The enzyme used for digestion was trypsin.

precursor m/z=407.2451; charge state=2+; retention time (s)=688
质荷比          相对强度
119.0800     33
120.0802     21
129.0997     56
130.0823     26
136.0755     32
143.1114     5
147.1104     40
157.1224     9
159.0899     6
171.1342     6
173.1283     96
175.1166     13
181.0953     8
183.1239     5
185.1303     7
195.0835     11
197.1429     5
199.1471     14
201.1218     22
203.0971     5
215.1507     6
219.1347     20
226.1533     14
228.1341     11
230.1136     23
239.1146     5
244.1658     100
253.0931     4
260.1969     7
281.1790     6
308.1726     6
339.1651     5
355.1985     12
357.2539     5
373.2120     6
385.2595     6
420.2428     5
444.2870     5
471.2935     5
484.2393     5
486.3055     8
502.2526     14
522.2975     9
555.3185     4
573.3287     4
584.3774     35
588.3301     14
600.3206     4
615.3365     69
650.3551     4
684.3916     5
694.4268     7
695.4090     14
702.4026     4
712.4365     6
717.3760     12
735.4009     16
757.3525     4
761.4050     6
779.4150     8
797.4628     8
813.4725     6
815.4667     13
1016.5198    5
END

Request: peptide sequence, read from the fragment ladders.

Neutral precursor mass: 812.476 Da, from m/z 407.2451 at charge 2+.

y ladder as read from the C-terminus, with water plus a proton (19.018) as the base:
y1 147.1104: +128.0926 = K
y2 244.1658: +97.0554 = P
y3 357.2539: +113.0881 = L/I
y4 471.2935: +114.0396 = N
y5 584.3774: +113.0839 = L/I
y6 712.4365: +128.0591 = Q
How far from the last y ion to MH+? 101.05 = T

Result: TQLNIPK, 812.476 Da (calculated). These steps cannot tell L from I.

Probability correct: 99%
Fragment matches: 244.17 [y(2)], 147.11 [y(1)], 584.38 [y(5)], 230.11 [b(2)], 695.41 [y(6)-NH3], 226.15 [y(2)-H2O], 712.44 [y(6)], 471.29 [y(4)], 357.25 [y(3)], 650.36 [b(6)-NH3]